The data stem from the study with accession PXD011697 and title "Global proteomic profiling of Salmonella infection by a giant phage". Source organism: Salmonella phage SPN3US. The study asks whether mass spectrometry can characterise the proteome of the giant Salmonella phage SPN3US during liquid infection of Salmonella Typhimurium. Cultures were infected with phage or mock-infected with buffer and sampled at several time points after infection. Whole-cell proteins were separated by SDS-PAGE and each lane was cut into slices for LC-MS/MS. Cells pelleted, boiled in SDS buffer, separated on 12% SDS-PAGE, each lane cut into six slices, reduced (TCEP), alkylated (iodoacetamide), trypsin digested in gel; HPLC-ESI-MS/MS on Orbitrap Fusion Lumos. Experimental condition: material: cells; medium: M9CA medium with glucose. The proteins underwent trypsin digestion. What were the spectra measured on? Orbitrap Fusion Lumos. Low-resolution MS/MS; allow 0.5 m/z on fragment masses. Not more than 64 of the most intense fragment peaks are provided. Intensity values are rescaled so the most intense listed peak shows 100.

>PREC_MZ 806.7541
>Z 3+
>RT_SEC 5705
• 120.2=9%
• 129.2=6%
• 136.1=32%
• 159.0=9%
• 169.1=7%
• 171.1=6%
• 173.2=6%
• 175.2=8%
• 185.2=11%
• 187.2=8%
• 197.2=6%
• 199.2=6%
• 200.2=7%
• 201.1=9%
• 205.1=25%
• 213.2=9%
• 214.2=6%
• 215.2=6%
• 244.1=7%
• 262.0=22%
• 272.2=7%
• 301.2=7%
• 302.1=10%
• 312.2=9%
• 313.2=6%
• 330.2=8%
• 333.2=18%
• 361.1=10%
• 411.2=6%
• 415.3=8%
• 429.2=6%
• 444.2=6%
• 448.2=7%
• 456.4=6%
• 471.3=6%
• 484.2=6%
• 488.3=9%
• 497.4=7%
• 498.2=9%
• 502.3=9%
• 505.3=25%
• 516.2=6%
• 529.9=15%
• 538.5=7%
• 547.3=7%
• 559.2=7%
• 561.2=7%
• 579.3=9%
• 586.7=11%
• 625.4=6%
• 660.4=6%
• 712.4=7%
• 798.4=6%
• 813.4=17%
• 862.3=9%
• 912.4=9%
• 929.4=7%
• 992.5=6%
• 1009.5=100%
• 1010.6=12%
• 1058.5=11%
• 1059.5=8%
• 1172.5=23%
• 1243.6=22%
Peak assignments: [(1009.5, "y9"), (136.1, "imm Y"), (505.3, "y9^2+"), (205.1, "b2"), (1172.5, "y10"), (1243.6, "y11"), (262.0, "b3"), (333.2, "a4"), (813.4, "y7"), (1010.6, "y9 iso1"), (1058.5, "b10-H2O"), (586.7, "y10^2+"), (361.1, "b4"), (579.3, "b11-H2O^2+"), (912.4, "y8"), (159.0, "imm W"), (488.3, "y4"), (862.3, "b8"), (175.2, "y1"), (1059.5, "b10-H2O iso1"), (561.2, "b6"), (712.4, "y6"), (448.2, "b5"), (929.4, "y16^2+"), (625.4, "y5"), (992.5, "y9-NH3"), (471.3, "y4-NH3")]
Top candidate: M[+15.9949]GGVSLWDLTVAYPVTSHLTVR
Reliability: 0.99
Modifications: oxidation on M1
Elemental formula: C109H172N28O32S
Intensity explained: 61%
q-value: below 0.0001